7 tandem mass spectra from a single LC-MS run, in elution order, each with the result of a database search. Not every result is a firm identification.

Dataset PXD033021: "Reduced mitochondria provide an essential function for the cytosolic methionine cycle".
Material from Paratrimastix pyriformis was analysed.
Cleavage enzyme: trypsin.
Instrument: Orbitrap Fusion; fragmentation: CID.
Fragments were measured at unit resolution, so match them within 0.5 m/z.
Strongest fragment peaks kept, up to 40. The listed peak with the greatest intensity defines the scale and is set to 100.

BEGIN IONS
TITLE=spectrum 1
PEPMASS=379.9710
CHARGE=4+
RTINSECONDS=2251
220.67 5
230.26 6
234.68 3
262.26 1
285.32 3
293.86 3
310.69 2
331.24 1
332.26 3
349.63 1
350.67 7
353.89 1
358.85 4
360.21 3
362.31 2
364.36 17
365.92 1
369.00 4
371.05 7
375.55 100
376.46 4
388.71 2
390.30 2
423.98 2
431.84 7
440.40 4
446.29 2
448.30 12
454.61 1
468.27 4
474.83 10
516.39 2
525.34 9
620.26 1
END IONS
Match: (tmt)-THTGDRPFK(tmt) (strong, 95%)
Species: Paratrimastix pyriformis
Neutral mass: 1515.855 Da
Interpreted peaks: 446.29 = y5(2+) | 474.83 = y6(2+) | 525.34 = y7(2+) | 468.27 = b2 | 234.68 = b2(2+) | 285.32 = b3(2+) | 375.55 = precursor-H2O(4+)

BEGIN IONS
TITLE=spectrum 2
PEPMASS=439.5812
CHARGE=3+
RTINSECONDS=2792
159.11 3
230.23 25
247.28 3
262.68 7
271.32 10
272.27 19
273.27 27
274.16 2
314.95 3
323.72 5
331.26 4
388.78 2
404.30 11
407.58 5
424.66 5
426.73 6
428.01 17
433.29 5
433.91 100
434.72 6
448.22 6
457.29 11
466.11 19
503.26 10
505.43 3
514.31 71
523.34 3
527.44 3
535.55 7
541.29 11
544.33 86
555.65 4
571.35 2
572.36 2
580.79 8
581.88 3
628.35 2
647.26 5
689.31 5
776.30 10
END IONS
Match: no reliable match
Neutral mass: 1315.722 Da

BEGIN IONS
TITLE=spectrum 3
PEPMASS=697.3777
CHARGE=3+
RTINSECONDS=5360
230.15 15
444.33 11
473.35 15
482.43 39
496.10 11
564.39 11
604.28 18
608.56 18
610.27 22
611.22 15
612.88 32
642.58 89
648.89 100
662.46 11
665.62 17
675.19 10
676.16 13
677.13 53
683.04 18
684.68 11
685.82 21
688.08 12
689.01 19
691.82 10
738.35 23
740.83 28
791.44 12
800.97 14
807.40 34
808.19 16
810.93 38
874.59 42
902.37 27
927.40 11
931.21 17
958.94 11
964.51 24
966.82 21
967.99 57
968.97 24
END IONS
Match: (tmt)-ITFTDRYPEQPPQIR (strong, 85%); or none of these (very weak, 15%)
Species: Paratrimastix pyriformis
Neutral mass: 2089.111 Da
Interpreted peaks: 610.27 = y5 | 738.35 = y6 | 964.51 = y8 | 642.58 = y10(2+) | 874.59 = y14(2+) | 444.33 = b2 | 807.40 = b5 | 677.13 = b9(2+) | 740.83 = b10(2+) | 902.37 = b13(2+) | 958.94 = b14(2+) | 482.43 = b6(2+) or y8(2+)

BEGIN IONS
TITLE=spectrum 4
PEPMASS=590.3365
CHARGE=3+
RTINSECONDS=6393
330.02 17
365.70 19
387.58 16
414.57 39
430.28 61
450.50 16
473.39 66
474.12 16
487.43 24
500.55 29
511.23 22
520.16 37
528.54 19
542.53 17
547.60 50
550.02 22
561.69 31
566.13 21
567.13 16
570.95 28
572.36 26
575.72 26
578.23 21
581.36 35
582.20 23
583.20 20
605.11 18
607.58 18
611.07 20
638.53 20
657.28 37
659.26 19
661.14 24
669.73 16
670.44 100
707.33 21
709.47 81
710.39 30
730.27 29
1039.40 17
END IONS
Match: (tmt)-GLQMAPATINLPASR (strong, 90%)
Species: Paratrimastix pyriformis
Neutral mass: 1767.988 Da
Interpreted peaks: 430.28 = y4 | 657.28 = y6 | 1039.40 = y10 | 520.16 = y10(2+) | 659.26 = b4 | 730.27 = b5 | 500.55 = b8(2+) | 670.44 = b11(2+) | 511.23 = b3-NH3 or y10-H2O(2+)

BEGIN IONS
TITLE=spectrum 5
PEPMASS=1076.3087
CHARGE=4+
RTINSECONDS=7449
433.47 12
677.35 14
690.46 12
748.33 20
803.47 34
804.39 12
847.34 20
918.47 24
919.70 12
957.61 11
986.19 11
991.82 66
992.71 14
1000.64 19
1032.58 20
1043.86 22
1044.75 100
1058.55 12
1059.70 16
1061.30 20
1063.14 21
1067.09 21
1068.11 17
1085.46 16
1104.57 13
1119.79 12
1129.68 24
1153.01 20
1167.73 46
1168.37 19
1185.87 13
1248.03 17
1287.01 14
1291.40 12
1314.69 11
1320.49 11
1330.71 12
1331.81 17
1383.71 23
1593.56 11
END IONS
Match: unknown
Neutral mass: 4301.206 Da

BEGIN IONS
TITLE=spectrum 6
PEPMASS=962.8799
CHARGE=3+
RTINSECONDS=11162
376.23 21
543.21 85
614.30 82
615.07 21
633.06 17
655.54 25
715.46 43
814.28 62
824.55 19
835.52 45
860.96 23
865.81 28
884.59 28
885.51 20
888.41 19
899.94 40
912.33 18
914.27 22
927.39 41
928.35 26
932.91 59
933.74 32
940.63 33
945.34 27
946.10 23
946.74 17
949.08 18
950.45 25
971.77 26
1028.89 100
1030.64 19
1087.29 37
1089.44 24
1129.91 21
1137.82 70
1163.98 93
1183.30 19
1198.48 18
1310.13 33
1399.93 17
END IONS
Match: (tmt)-TDLLTPYGAFPLVLAGTLVTAPAAER (weak, 60%); or none of these (weak, 40%)
Neutral mass: 2885.618 Da
Interpreted peaks: 543.21 = y5 | 614.30 = y6 | 715.46 = y7 | 814.28 = y8 | 927.39 = y9 | 865.81 = b14(2+) | 971.77 = b17-H2O(2+) | 928.35 = y9 iso1

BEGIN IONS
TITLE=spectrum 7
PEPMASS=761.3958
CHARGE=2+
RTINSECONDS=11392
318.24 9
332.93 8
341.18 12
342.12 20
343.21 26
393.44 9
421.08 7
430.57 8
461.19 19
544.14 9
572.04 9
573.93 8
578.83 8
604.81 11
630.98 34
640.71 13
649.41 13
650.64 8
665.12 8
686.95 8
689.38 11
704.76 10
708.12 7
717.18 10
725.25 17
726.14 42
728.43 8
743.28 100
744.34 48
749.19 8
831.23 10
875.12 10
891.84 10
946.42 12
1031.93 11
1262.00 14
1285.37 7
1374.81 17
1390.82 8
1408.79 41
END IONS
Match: none found
Neutral mass: 1520.777 Da